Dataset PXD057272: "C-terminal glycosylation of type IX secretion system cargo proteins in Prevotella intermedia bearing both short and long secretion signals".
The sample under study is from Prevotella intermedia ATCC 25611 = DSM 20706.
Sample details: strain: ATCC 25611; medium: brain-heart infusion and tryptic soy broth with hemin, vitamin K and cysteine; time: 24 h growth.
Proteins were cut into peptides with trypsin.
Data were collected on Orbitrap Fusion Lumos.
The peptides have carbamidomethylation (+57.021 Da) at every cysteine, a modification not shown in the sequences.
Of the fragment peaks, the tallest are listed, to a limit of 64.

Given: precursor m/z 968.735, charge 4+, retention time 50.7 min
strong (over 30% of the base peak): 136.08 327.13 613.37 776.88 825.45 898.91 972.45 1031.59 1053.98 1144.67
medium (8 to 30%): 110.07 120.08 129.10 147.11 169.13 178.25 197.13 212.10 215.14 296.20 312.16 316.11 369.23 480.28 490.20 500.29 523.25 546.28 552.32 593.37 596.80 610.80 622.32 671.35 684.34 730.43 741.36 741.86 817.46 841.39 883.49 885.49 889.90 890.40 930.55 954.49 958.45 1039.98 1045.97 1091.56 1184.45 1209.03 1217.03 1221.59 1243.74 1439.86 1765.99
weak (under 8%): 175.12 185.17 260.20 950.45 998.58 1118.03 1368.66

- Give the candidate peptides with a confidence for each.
  RTEIIPDEHEFNAEDFYPNDPVVITISHLGYIK
How sure: confident, 99%

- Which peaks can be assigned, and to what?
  {"Imm-H": 110.07, "Imm-F": 120.08, "y1-H2O": 129.10, "Imm-Y": 136.08, "y1": 147.11, "int(PV-CO)": 169.13, "int(PV)": 197.13, "int(PN)": 212.10, "int(IT)": 215.14, "y2": 260.20, "int(PVV)": 296.20, "int(DPV)": 312.16, "int(AED)": 316.11, "int(PND)": 327.13, "y4": 480.28, "int(YPND)": 490.20, "b4": 500.29, "int(PNDPV)": 523.25, "b9++": 546.28, "y5": 593.37, "b10++": 610.80, "b5": 613.37, "int(PNDPVV)": 622.32, "b11++": 684.34, "y6": 730.43, "b12++": 741.36, "b12++ isotope": 741.86, "b13++": 776.88, "y7": 817.46, "b7": 825.45, "b14++": 841.39, "y16++": 883.49, "b15-H2O++": 889.90, "b15-NH3++": 890.40, "b15++": 898.91, "y8": 930.55, "b8": 954.49, "b16++": 972.45, "y9": 1031.59, "b17++": 1053.98, "b9": 1091.56, "y10": 1144.67, "b20++": 1217.03, "y11": 1243.74, "y13": 1439.86, "y16": 1765.99}